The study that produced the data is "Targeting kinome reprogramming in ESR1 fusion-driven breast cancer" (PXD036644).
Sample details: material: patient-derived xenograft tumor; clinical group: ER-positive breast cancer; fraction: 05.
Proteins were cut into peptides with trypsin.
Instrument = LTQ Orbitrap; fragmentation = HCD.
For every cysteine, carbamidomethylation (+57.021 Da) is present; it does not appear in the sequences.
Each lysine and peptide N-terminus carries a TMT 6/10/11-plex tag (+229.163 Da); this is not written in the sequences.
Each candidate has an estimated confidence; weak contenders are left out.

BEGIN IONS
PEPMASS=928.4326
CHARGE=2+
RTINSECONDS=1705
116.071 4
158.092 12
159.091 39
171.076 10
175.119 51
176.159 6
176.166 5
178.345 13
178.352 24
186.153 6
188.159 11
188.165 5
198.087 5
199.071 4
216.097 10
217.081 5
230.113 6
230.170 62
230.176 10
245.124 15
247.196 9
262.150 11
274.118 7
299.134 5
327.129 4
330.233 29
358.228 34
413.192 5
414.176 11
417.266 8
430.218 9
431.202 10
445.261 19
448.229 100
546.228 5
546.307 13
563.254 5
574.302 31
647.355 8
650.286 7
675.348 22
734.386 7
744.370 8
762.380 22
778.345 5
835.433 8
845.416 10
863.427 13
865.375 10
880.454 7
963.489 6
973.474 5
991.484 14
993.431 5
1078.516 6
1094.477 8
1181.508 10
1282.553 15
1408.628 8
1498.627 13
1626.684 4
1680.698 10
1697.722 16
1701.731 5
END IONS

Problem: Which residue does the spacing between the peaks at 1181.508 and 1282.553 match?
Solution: The gap amounts to 101.045; the matching residue is threonine (T) at residue mass 101.048.

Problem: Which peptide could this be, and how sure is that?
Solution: QSETSTQSQSDWSR
Probability correct: 99%

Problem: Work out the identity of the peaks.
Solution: y3 at 448.23 | cleaved tag at 230.17 | y1 at 175.12 | imm. W at 159.09 | b1 at 358.23 | b3 at 574.30 | a1 at 330.23 | b4 at 675.35 | b5 at 762.38 | b2 at 445.26 | y11 at 1282.55 | y2-NH3 at 245.12 | b7 at 991.48 | a3 at 546.31 | b6 at 863.43 | y13 at 1498.63 | y1-NH3 at 158.09 | y2 at 262.15 | int QS at 216.10 | b6-H2O at 845.42 | y7 at 865.38 | y3-NH3 at 431.20 | y10 at 1181.51 | y3-H2O at 430.22 | a2 at 417.27 | b11 at 1408.63 | b5-H2O at 744.37 | a6 at 835.43 | a4 at 647.36 | y9 at 1094.48 | int WS at 274.12 | a5 at 734.39 | y5 at 650.29 | b8 at 1078.52 | int TQ at 230.11 | a7 at 963.49 | y4-NH3 at 546.23 | int SE at 217.08 | b7-H2O at 973.47 | int QS-H2O at 198.09 | y4 at 563.25 | y6 at 778.35 | y8 at 993.43 | int SE-H2O at 199.07

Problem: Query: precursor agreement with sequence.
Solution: Since the calculated m/z is 928.4346, the error works out to -2.2 ppm.